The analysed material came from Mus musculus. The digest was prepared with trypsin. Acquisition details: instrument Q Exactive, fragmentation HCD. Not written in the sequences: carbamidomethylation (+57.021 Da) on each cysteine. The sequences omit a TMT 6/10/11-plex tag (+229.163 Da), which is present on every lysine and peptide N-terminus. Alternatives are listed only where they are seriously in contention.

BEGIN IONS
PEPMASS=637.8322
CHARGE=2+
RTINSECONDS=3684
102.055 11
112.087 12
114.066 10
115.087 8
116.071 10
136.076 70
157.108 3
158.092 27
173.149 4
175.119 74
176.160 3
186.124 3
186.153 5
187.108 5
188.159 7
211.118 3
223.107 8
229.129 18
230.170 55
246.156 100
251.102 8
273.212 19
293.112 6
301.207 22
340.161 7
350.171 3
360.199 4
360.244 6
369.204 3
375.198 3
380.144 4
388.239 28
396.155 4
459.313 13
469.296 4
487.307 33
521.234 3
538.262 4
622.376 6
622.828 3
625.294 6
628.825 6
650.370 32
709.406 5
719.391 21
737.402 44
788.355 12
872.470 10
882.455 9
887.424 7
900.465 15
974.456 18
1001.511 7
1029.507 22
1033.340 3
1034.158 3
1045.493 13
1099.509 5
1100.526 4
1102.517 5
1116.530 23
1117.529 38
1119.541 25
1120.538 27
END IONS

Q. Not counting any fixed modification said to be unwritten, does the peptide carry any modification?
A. Negative.

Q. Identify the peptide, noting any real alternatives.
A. ASVYSYEAR [very strong]

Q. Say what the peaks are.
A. [(102.055, "E immonium"), (112.087, "R-17 immonium"), (136.076, "Y immonium"), (157.108, "y1-18"), (158.092, "y1-17"), (175.119, "y1"), (187.108, "int(SV)"), (223.107, "int(YS-28)"), (229.129, "y2-17"), (230.170, "tag ion"), (246.156, "y2"), (251.102, "int(YS)"), (273.212, "a1"), (293.112, "int(YE)"), (301.207, "b1"), (350.171, "int(SVY)"), (360.244, "a2"), (375.198, "y3"), (380.144, "int(SYE)"), (388.239, "b2"), (459.313, "a3"), (469.296, "b3-18"), (487.307, "b3"), (521.234, "y4-17"), (538.262, "y4"), (622.376, "a4"), (625.294, "y5"), (628.825, "precursor-18^2+"), (650.370, "b4"), (709.406, "a5"), (719.391, "b5-18"), (737.402, "b5"), (788.355, "y6"), (872.470, "a6"), (882.455, "b6-18"), (887.424, "y7"), (900.465, "b6"), (974.456, "y8"), (1001.511, "a7"), (1029.507, "b7")]

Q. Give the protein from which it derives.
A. Sciellin (Scel, Q9EQG3), residues 516 to 524.

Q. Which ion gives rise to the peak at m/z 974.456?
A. At m/z 974.456: y8, corresponding to the last 8 residues (SVYSYEAR), charge 1+.

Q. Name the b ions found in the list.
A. b1, b2, b3, b4, b5, b6 and b7.

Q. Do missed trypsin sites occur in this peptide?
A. No, none.